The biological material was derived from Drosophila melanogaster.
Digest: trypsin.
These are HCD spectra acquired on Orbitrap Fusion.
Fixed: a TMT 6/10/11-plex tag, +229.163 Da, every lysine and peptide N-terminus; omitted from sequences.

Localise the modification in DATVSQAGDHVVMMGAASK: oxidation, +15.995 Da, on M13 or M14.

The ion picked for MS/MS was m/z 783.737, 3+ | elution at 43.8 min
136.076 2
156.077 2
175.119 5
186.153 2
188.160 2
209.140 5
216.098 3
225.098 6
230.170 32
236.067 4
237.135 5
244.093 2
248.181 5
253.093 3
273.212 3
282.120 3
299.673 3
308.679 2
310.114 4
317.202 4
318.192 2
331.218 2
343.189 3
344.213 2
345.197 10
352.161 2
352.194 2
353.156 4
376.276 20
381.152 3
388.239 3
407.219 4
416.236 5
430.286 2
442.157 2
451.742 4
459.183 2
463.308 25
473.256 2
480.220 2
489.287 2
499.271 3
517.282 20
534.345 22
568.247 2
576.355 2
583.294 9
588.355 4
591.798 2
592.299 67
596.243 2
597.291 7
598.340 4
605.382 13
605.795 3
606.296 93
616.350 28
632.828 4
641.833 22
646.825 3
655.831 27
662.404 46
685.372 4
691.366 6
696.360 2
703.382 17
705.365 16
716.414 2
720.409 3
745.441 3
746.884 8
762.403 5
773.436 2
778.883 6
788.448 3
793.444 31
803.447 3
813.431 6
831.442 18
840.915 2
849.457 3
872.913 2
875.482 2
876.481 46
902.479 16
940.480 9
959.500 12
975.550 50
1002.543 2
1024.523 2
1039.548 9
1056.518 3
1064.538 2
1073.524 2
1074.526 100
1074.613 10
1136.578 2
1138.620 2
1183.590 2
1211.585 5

There is a fit between b13²⁺ at 778.883 and y6 at 793.444 and M13, and none between b13²⁺ at 778.883 and y6 at 793.444 and M14. Assigned site M13: DATVSQAGDHVVM[Oxidation]MGAASK.

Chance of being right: 99%
Fragment annotation:
m/z 209.140: HV-CO internal
m/z 216.098: SQ internal
m/z 225.098: DH-CO internal
m/z 230.170: tag ion
m/z 237.135: HV internal
m/z 244.093: AGD internal
m/z 253.093: DH internal
m/z 310.114: GDH internal
m/z 317.202: a1
m/z 345.197: b1
m/z 352.161: DHV internal
m/z 376.276: y1
m/z 381.152: AGDH internal
m/z 388.239: a2
m/z 416.236: b2
m/z 463.308: y2
m/z 489.287: a3
m/z 499.271: b3-H2O
m/z 517.282: b3
m/z 534.345: y3
m/z 588.355: y4-NH3
m/z 597.291: b10-H2O²⁺
m/z 598.340: b4-H2O
m/z 605.382: y4
m/z 606.296: b10²⁺
m/z 616.350: b4
m/z 646.825: b11-H2O²⁺
m/z 655.831: b11²⁺
m/z 662.404: y5
m/z 685.372: b5-H2O
m/z 696.360: b12-H2O²⁺
m/z 703.382: b5
m/z 705.365: b12²⁺
m/z 762.403: precursor-CH4SO³⁺
m/z 778.883: b13²⁺
m/z 793.444: y6
m/z 803.447: a6
m/z 813.431: b6-H2O
m/z 831.442: b6
m/z 872.913: b15²⁺
m/z 876.481: y7-CH4SO
m/z 902.479: b7
m/z 940.480: y7
m/z 959.500: b8
m/z 975.550: y8-CH4SO
m/z 1039.548: y8
m/z 1056.518: b9-H2O
m/z 1074.526: b9
m/z 1074.613: y9-CH4SO
m/z 1138.620: y9
m/z 1183.590: a10
m/z 1211.585: b10